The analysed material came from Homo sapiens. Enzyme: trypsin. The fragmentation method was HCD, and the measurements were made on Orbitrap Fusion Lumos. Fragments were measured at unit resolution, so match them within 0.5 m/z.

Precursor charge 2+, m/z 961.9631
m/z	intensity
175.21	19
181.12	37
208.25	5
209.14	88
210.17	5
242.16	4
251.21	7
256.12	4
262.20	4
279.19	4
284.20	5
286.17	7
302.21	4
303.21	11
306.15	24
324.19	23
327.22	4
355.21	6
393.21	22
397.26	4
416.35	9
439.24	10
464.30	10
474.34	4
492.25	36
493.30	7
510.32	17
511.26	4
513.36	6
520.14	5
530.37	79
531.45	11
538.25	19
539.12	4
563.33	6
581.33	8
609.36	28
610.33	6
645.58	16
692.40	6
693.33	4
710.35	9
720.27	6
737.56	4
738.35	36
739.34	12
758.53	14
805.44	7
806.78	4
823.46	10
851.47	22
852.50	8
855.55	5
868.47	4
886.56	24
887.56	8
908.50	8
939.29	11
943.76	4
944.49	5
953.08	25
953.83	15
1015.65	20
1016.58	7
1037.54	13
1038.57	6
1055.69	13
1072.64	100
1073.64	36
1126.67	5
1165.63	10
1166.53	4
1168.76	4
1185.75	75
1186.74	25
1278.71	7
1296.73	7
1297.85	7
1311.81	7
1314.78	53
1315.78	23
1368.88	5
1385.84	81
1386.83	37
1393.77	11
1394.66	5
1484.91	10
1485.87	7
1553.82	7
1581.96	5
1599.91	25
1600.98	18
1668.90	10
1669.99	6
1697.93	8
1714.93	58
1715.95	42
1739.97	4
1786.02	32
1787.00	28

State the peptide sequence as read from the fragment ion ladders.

The neutral mass of the precursor (m/z 961.9631, 2+) is 1921.912 Da.

y ladder from the C-terminus, baseline water + proton = 19.018:
y1 175.21: +156.19 = R
y2 303.21: +128.00 = K/Q
y3 416.35: +113.14 = L/I
y4 530.37: +114.02 = N
y5 645.58: +115.21 = D
y6 758.53: +112.95 = L/I
y7 886.56: +128.03 = K/Q
y8 1015.65: +129.09 = E
y9 1072.64: +56.99 = G
y10 1185.75: +113.11 = L/I
y11 1314.78: +129.03 = E
y12 1385.84: +71.06 = A
y13 1484.91: +99.07 = V
y14 1599.91: +115.00 = perhaps D
y15 1714.93: +115.02 = D
y16 1786.02: +71.09 = A
Remainder from the last y ion to MH+: 136.90 = H

The b ladder begins at 1.007 (a proton) and is read from the N-terminus:
b2 209.14: +208.13 = a gap (could be A + H, in either order)
b3 324.19: +115.05 = D
b4 439.24: +115.05 = perhaps D
b5 538.25: +99.01 = V
b6 609.36: +71.11 = A
b7 738.35: +128.99 = E
b8 851.47: +113.12 = L/I
b9 908.50: +57.03 = G
b10 1037.54: +129.04 = E
b11 1165.63: +128.09 = K/Q
b12 1278.71: +113.08 = L/I
b13 1393.77: +115.06 = D

So far the sequence reads HAD[gap 115.05]VAELGE(K/Q)LDNL(K/Q)R, with masses in place of the unread parts. Any L could be I.

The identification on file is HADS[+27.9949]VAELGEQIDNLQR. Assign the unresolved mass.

115.05: S[+27.9949], 115.027 by calculation
The whole peptide comes to 1921.913 Da, against 1921.912 measured.

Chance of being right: 0.90
Peaks accounted for: y1 = 175.21, a2 = 181.12, b2 = 209.14, y2-17 = 286.17, y2 = 303.21, b3-18 = 306.15, b3 = 324.19, y3 = 416.35, b4 = 439.24, a5 = 510.32, y4-17 = 513.36, y4 = 530.37, y4 isotope = 531.45, b5 = 538.25, b5 isotope = 539.12, a6 = 581.33, b6 = 609.36, b6 isotope = 610.33, y5 = 645.58, a7 = 710.35, b7-18 = 720.27, b7 = 738.35, b7 isotope = 739.34, y6 = 758.53, a8 = 823.46, b8 = 851.47, b8 isotope = 852.50, y7-18 = 868.47, y7 = 886.56, y7 isotope = 887.56, b9 = 908.50, precursor-18^2 = 953.08, precursor-17^2 = 953.83, y8 = 1015.65, y8 isotope = 1016.58, b10 = 1037.54, b10 isotope = 1038.57, y9-17 = 1055.69, y9 = 1072.64, y9 isotope = 1073.64, b11 = 1165.63, b11 isotope = 1166.53, y10-17 = 1168.76, y10 = 1185.75, y10 isotope = 1186.74, b12 = 1278.71, y11-18 = 1296.73, y11 = 1314.78, y11 isotope = 1315.78, y12 = 1385.84, y12 isotope = 1386.83, b13 = 1393.77, b13 isotope = 1394.66, y13 = 1484.91, y13 isotope = 1485.87, y14-18 = 1581.96, y14 = 1599.91, y14 isotope = 1600.98, y15-17 = 1697.93, y15 = 1714.93, y15 isotope = 1715.95, y16 = 1786.02, y16 isotope = 1787.00